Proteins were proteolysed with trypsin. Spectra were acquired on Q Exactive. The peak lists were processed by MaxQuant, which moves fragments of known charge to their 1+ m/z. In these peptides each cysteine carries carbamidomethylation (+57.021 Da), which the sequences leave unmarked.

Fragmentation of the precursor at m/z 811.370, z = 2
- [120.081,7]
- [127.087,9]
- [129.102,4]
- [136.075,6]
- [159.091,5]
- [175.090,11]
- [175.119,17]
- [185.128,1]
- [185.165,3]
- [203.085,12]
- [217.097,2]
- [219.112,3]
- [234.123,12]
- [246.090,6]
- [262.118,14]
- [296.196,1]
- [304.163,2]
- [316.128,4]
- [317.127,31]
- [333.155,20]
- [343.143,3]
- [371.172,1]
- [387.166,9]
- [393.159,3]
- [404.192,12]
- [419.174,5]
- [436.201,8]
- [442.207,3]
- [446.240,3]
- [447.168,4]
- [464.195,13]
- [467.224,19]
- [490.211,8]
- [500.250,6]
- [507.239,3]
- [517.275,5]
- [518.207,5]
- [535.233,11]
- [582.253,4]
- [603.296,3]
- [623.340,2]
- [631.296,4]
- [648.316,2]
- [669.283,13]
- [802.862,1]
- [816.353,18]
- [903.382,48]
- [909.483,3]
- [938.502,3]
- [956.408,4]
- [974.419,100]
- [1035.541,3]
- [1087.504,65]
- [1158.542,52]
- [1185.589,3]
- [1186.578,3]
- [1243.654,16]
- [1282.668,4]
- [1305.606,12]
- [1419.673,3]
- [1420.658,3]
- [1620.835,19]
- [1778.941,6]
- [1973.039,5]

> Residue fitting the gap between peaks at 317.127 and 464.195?
A difference of 147.068 is observed; it matches phenylalanine (F), residue mass 147.068.

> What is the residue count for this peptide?
A total of 14 residues.

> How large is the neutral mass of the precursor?
1620.725 Da = 2 × (m/z − 1.00728).

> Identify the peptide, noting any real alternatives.
AMNFAIASFSDYER
Assignment confidence: near certain, 99%

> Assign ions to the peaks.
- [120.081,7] immonium F
- [127.087,9] ?
- [129.102,4] ?
- [136.075,6] immonium Y
- [159.091,5] ?
- [175.090,11] a2
- [175.119,17] y1
- [185.128,1] int(AI)
- [185.165,3] ?
- [203.085,12] b2
- [217.097,2] ?
- [219.112,3] int(FA)
- [234.123,12] int(NF-CO)
- [246.090,6] int(MN)
- [262.118,14] int(NF)
- [296.196,1] ?
- [304.163,2] y2
- [316.128,4] ?
- [317.127,31] b3
- [333.155,20] int(NFA)
- [343.143,3] ?
- [371.172,1] ?
- [387.166,9] ?
- [393.159,3] int(MNF)
- [404.192,12] ?
- [419.174,5] ?
- [436.201,8] a4
- [442.207,3] ?
- [446.240,3] int(NFAI)
- [447.168,4] b4-NH3
- [464.195,13] b4
- [467.224,19] y3
- [490.211,8] ?
- [500.250,6] ?
- [507.239,3] a5
- [517.275,5] ?
- [518.207,5] b5-NH3
- [535.233,11] b5
- [582.253,4] y4
- [603.296,3] ?
- [623.340,2] ?
- [631.296,4] b6-NH3
- [648.316,2] b6
- [669.283,13] y5
- [802.862,1] parent-NH3^2
- [816.353,18] y6
- [903.382,48] y7
- [909.483,3] ?
- [938.502,3] ?
- [956.408,4] y8-H2O
- [974.419,100] y8
- [1035.541,3] ?
- [1087.504,65] y9
- [1158.542,52] y10
- [1185.589,3] ?
- [1186.578,3] ?
- [1243.654,16] ?
- [1282.668,4] ?
- [1305.606,12] y11
- [1419.673,3] ?
- [1420.658,3] ?
- [1620.835,19] ?
- [1778.941,6] ?
- [1973.039,5] ?

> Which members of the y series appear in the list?
y1, y2, y3, y4, y5, y6, y7, y8, y9, y10 and y11.

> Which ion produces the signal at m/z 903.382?
Ion y7 is the peak at m/z 903.382: the last 7 residues (SFSDYER), charge 1+.

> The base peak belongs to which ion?
That peak, m/z 974.419, is y8: the last 8 residues (ASFSDYER), charge 1+.